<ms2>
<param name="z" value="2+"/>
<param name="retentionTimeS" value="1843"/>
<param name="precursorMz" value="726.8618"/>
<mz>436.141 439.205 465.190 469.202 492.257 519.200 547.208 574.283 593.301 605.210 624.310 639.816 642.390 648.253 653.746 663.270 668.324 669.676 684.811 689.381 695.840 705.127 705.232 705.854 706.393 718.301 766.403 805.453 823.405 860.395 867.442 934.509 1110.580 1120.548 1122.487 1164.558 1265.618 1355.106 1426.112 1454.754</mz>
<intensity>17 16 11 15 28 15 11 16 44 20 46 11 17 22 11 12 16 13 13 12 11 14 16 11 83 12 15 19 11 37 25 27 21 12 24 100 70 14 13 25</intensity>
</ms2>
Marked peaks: 492.257: y(4), 593.301: y(5), 706.393: y(6), 805.453: y(7), 934.509: y(8), 1120.548: y(10), 639.816: y(12)^2, 519.200: b(6), 648.253: b(7), 860.395: b(9), 642.390: y(6)-CH4SO
Top candidate: SSGTADEVLTGM(ox)LR, 0.90
Molecular formula: C58H101N17O24S; Calculated mass: 1451.6926 Da; Error: +11.3 ppm; Share of listed intensity explained: 34%; Backbone bonds with an ion: 7 of 13; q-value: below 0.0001; Protein: DNA helicase RecQ (Fjoh_0281, A5FNA4); Location: 532-545

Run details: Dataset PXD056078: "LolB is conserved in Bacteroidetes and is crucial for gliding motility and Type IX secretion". Source organism: Flavobacterium johnsoniae. Outer membrane fractions of Flavobacterium johnsoniae wild type and lolA1 or lolB1 deletion strains grown in rich CYE medium were compared by label-free proteomics. The aim was to see which outer membrane proteins and lipoproteins, especially gliding and Type IX secretion components, depend on LolA1 and LolB1. The protein sample was treated with trypsin for digestion. Analysis was carried out on timsTOF Pro.